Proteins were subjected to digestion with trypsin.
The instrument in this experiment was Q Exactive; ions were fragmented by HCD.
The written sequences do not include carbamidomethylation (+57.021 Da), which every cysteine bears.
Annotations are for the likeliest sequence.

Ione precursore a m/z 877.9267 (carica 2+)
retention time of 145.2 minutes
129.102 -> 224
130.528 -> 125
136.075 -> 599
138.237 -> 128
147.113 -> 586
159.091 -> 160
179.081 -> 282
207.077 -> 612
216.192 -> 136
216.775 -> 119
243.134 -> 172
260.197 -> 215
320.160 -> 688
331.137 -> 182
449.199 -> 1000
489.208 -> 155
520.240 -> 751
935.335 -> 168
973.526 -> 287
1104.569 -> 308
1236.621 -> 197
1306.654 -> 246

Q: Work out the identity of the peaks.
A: 449.199 = b3+ | 520.240 = b4+ | 320.160 = b2+ | 207.077 = b1+ | 136.075 = imm Y | 147.113 = y1+ | 1104.569 = y9+ | 973.526 = y8+ | 179.081 = a1+ | 1306.654 = y11+ | 129.102 = y1-H2O+ | 260.197 = y2+ | 243.134 = int. LE

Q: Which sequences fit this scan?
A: [+43.0058]-YLEAMMDTQQQLIK [fairly high]

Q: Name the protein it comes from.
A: Sorting nexin-2 (NEMVEDRAFT_v1g134716, A7SW17), residues 365 to 378.

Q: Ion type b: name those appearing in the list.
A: b1, b2, b3 and b4.

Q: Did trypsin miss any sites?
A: Missed cleavages: none.

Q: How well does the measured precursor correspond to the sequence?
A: From the calculated m/z, 877.9262, an error of +0.5 ppm follows.